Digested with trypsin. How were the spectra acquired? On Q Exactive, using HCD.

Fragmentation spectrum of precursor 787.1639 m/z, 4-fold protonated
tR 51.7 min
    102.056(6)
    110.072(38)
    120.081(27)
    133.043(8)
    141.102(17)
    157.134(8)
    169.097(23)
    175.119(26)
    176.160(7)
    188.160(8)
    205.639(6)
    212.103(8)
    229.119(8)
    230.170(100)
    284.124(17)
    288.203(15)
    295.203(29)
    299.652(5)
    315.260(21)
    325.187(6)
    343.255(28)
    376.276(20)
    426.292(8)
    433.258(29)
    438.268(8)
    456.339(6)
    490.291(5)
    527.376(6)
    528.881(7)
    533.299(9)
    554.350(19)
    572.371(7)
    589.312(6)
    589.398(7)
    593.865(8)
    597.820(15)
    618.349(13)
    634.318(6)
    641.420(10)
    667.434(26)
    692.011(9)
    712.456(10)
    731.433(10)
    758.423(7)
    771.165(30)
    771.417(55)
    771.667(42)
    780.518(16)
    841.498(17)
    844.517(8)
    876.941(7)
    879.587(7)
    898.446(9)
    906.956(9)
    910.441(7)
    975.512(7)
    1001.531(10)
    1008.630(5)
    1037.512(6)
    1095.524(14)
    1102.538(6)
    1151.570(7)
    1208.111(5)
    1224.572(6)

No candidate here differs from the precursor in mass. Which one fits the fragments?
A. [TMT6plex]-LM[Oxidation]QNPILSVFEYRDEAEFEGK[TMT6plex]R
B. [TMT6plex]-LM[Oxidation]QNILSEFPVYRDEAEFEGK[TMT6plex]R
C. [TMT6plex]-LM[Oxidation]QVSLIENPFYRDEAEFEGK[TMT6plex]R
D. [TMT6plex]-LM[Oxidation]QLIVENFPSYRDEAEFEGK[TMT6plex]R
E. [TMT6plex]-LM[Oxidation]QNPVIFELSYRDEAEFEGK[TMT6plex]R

D, that is, [TMT6plex]-LM[Oxidation]QLIVENFPSYRDEAEFEGK[TMT6plex]R. The counts of b and y ions that match are 9 for A, 9 for B, 9 for C, 16 for D and 9 for E.

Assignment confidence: confident
Matched peaks:
102.056  imm(E)
120.081  imm(F)
175.119  y1
230.170  cleaved tag
295.203  y3²⁺
315.260  a1
343.255  b1
426.292  b2-CH4SO
433.258  y5²⁺
490.291  b2
533.299  y7²⁺
554.350  b3-CH4SO
572.371  y3-NH3
589.312  y8-NH3²⁺
589.398  y3
597.820  y8²⁺
618.349  b3
667.434  b4-CH4SO
692.011  y15³⁺
731.433  b4
771.165  precursor-CH4SO⁴⁺
771.417  precursor-CH4SO⁴⁺ M+1
771.667  precursor-CH4SO⁴⁺ M+2
780.518  b5-CH4SO
844.517  b5
879.587  b6-CH4SO
898.446  y13-NH3²⁺
906.956  y13²⁺
1008.630  b7-CH4SO
1037.512  y15²⁺
1151.570  y17²⁺
1208.111  y18²⁺